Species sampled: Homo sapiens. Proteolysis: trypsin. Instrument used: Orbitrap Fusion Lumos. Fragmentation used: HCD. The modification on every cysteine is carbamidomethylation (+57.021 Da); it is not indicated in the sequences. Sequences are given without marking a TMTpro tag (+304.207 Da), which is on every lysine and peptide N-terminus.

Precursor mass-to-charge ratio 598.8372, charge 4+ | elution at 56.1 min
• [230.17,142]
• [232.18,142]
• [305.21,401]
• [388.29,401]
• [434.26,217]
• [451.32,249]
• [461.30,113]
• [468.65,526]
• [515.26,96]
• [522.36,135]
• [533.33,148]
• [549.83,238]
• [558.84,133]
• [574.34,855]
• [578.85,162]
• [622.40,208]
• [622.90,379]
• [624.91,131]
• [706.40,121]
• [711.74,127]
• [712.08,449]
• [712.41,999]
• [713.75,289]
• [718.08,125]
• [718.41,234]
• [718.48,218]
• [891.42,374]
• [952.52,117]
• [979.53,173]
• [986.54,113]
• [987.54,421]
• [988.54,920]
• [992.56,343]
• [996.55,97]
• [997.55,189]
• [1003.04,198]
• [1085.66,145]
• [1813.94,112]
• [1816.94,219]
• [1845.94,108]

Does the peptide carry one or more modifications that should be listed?
Yes. On the peptide: phosphorylation on S5.

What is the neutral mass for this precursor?
M = (m/z − 1.00728) × 4 = 2391.320 Da.

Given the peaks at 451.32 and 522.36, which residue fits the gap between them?
The gap comes to 71.04. The residue that fits is alanine (A), residue mass 71.04.

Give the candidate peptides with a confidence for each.
1) EVCES(+79.97)PRKPVAK (confident)

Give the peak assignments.
| m/z | ion |
|---|---|
| 305.21 | tag ion |
| 434.26 | b1 |
| 451.32 | y1 |
| 468.65 | y7^3 |
| 522.36 | y2 |
| 533.33 | b2 |
| 574.34 | prec-98^4 |
| 718.48 | y4 |
| 891.42 | b5-98 |

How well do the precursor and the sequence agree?
Since the calculated m/z is 598.8365, the error works out to +1.2 ppm.

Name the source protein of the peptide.
Synaptotagmin-11 (SYT11, Q9BT88), residues 413 to 424.

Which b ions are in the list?
b1 and b2.